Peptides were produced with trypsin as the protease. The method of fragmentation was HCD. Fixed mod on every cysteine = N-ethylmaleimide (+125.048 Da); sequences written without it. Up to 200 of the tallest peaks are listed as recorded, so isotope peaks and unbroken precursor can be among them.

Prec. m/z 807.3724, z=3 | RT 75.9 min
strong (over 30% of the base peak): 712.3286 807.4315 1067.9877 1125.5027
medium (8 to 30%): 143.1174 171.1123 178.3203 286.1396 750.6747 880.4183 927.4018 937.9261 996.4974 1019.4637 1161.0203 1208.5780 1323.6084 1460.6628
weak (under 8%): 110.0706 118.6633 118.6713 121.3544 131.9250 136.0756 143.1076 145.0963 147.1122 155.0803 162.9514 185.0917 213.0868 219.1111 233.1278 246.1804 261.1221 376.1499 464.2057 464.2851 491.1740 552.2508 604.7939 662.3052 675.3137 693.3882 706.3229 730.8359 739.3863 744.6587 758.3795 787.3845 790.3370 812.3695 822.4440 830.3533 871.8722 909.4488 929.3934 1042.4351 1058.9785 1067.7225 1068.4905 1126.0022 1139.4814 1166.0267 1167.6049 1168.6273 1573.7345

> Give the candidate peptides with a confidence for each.
VADPYDWLHDPDSSETQAFVK
Confidence: almost certain, 99%

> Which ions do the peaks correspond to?
y(1) 147.1122 | y(2) 246.1804 | y(4) 464.2851 | y(6) 693.3882 | y(7) 822.4440 | y(9) 996.4974 | y(11) 1208.5780 | y(11)++ 604.7939 | y(12) 1323.6084 | y(12)++ 662.3052 | y(13) 1460.6628 | y(13)++ 730.8359 | y(14) 1573.7345 | y(14)++ 787.3845 | y(15)++ 880.4183 | y(16)++ 937.9261 | y(17)++ 1019.4637 | y(18)++ 1067.9877 | y(18)+++ 712.3286 | y(19)++ 1125.5027 | y(19)+++ 750.6747 | y(20)++ 1161.0203 | b(2) 171.1123 | b(3) 286.1396 | y(18)-H2O++ 1058.9785 | a(2) 143.1174 | DP-CO internal 185.0917 | DP internal 213.0868 | AF internal 219.1111 | PY-CO internal 233.1278 | PY internal 261.1221 | DPY internal 376.1499 | DPYD internal 491.1740 | PYDWL internal 675.3137 | PYDWLH internal 812.3695 | imm H 110.0706 | imm Y 136.0756 | y(18)++ M+1 1068.4905 | y(19)++ M+1 1126.0022